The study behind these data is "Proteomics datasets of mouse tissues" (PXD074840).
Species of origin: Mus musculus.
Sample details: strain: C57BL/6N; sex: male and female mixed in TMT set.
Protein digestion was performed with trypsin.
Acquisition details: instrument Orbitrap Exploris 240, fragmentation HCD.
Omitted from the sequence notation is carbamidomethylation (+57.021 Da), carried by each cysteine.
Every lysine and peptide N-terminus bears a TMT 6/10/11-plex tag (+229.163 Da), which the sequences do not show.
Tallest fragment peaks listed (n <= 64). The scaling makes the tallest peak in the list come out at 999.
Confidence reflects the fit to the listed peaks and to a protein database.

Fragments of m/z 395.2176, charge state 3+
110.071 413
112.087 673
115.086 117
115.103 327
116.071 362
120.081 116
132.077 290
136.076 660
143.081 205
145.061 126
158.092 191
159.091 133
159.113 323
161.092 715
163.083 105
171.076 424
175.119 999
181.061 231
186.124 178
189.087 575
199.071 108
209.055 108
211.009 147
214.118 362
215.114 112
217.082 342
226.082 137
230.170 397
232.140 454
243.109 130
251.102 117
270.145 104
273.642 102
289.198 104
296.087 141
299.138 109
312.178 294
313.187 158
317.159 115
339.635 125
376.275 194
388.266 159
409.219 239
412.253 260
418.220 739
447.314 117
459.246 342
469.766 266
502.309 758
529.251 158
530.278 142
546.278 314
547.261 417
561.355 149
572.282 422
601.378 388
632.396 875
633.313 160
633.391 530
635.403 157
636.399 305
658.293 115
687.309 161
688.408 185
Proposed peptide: ENGLQHTR (prob. 40%) or PPGREDAGR (prob. 5%)
More than one sequence is compatible with the scan.
Annotated peaks, assuming the first:
110.071 413 H immonium
112.087 673 R-NH3 immonium
115.086 117 ?
115.103 327 ?
116.071 362 ?
120.081 116 ?
132.077 290 ?
136.076 660 ?
143.081 205 ?
145.061 126 ?
158.092 191 y1-NH3+
159.091 133 ?
159.113 323 ?
161.092 715 ?
163.083 105 ?
171.076 424 ?
175.119 999 y1+
181.061 231 ?
186.124 178 ?
189.087 575 ?
199.071 108 ?
209.055 108 ?
211.009 147 ?
214.118 362 ?
215.114 112 ?
217.082 342 ?
226.082 137 ?
230.170 397 tag ion
232.140 454 ?
243.109 130 ?
251.102 117 ?
270.145 104 ?
273.642 102 ?
289.198 104 ?
296.087 141 ?
299.138 109 ?
312.178 294 ?
313.187 158 ?
317.159 115 ?
339.635 125 ?
376.275 194 ?
388.266 159 ?
409.219 239 ?
412.253 260 ?
418.220 739 ?
447.314 117 ?
459.246 342 ?
469.766 266 ?
502.309 758 ?
529.251 158 ?
530.278 142 b3+
546.278 314 ?
547.261 417 ?
561.355 149 ?
572.282 422 ?
601.378 388 ?
632.396 875 ?
633.313 160 ?
633.391 530 ?
635.403 157 ?
636.399 305 ?
658.293 115 ?
687.309 161 ?
688.408 185 ?